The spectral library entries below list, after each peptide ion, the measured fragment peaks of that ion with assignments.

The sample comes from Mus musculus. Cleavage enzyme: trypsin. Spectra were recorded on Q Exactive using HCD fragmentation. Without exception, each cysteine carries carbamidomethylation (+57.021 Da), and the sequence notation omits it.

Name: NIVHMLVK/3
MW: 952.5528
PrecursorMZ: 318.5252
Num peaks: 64
104.053 14 immonium M
110.024 20
110.071 85 immonium H
113.107 24
124.039 10
124.076 3
129.102 75 y1-H2O
130.086 75 y1-NH3
138.066 3
141.102 60
147.112 83 y1
155.117 19
164.118 7
166.061 32
166.086 28
168.138 5
172.115 3
183.112 13
185.164 13 internal IV-CO
193.108 14
200.139 33 a2
209.139 14 internal VH-CO
213.159 3 internal IV
217.136 18 internal ML-CO
220.107 28
221.106 3
228.170 6 y2-H2O
237.134 58 internal VH
241.111 4 internal HM-CO
245.131 24 internal ML
246.180 37 y2
263.113 3
265.154 9
269.106 39 internal HM
274.506 4
293.149 8
314.185 100 y5++
333.190 8
344.199 5 internal MLV
346.201 3
350.164 2
350.218 4 internal IVH
359.264 19 y3
360.202 3
363.719 39 y6++
364.179 34
368.173 39 internal VHM
368.711 5
382.189 27 internal HML
391.222 4
405.221 5
410.184 6
430.207 14
453.263 11
464.230 2
481.258 41 internal IVHM
490.305 48 y4
491.242 3
499.270 3
536.263 3
552.331 3
561.248 3
580.326 6
627.363 22 y5
Assignment confidence: very strong